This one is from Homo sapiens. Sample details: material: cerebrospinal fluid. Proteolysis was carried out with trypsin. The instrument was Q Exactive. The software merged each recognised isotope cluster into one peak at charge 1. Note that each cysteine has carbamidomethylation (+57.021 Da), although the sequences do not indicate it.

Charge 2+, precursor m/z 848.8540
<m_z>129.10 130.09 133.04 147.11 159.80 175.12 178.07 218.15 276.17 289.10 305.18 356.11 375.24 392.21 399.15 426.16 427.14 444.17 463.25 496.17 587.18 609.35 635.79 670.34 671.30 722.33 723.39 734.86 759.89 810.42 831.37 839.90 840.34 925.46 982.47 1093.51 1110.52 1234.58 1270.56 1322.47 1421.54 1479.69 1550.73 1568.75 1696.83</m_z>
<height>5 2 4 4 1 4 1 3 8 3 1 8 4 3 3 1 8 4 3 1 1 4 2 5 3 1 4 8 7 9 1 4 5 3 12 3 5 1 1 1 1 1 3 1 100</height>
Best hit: [-17.0265]-QEDACQGDSGGPHVTR 0.99
PTMs: cyclisation to pyroglutamate on the N-terminus; Chemical formula: C66H101N23O28S; Precursor mass error: +1.6 ppm; Matched intensity: 36%; Bond coverage: 11 of 15; Protein match: Coagulation factor X (F10, P00742); Taxon: Homo sapiens; Precursor neutral mass: 1695.693 Da
Labelled peaks: [(175.12, "y1 +R"), (276.17, "y2 +T"), (375.24, "y3 +V"), (609.35, "y5 +PH"), (723.39, "y7 +GG"), (810.42, "y8 +S"), (925.46, "y9 +D"), (982.47, "y10 +G"), (1110.52, "y11 +Q"), (1270.56, "y12 +C"), (635.79, "y12++"), (671.30, "y13++ +A"), (356.11, "b3 +[-17.0265]-QED"), (427.14, "b4 +A"), (587.18, "b5 +C"), (1322.47, "b13"), (1421.54, "b14 +V"), (1093.51, "y11-NH3"), (399.15, "a4"), (840.34, "parent-NH3++"), (133.04, "C(cam) immonium")]